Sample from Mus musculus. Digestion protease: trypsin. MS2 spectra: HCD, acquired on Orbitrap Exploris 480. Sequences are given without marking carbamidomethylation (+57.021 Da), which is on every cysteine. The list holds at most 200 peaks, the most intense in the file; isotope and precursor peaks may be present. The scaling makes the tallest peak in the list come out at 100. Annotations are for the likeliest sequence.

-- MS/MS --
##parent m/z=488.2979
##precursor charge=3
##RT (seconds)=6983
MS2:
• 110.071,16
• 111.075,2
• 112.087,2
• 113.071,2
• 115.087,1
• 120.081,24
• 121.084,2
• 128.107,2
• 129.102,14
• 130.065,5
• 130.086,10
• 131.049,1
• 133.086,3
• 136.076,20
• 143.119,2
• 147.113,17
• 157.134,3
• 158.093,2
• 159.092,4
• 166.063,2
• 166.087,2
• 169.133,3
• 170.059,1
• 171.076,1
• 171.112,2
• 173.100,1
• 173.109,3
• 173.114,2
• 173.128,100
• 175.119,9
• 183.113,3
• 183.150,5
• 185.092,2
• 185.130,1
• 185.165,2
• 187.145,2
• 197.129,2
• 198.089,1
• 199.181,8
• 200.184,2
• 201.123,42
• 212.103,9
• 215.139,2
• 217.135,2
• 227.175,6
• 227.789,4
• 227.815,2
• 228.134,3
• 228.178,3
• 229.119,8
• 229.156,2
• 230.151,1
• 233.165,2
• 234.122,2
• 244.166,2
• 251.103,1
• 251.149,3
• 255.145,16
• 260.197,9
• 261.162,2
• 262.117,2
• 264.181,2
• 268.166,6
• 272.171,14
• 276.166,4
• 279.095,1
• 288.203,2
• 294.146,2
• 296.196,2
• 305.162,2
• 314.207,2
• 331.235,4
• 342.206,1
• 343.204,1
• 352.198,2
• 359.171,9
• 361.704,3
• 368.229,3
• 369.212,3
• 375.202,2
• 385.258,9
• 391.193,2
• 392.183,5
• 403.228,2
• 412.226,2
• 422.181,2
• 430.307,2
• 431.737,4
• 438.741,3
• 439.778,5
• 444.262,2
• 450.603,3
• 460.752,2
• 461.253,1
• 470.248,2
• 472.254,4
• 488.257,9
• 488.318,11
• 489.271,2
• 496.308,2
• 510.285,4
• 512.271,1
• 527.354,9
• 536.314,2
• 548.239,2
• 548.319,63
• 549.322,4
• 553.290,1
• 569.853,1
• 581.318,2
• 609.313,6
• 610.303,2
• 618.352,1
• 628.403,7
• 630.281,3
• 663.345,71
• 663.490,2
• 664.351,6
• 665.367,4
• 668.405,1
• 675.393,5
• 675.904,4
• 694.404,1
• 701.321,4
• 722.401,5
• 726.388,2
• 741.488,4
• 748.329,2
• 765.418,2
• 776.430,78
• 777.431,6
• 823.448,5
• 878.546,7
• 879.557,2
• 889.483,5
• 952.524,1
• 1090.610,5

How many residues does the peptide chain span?
The peptide has 13 residues.

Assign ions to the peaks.
147.11 → y1
260.20 → y2
331.24 → y3
430.31 → y4
527.35 → y5
264.18 → y5(2+)
628.40 → y6
741.49 → y7
878.55 → y8
439.78 → y8(2+)
569.85 → y10(2+)
675.39 → y12(2+)
450.60 → y12(3+)
472.25 → b4
722.40 → b6
361.70 → b6(2+)
129.10 → y1-H2O
130.09 → y1-NH3
314.21 → y3-NH3
618.35 → y11-NH3(2+)
183.15 → a2
444.26 → a4
694.40 → a6
110.07 → Imm-H
120.08 → Imm-F
111.08 → Imm-H+i
121.08 → Imm-F+i
879.56 → y8+i

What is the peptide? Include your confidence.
{"IPNFLHLTPVAIK": 0.99}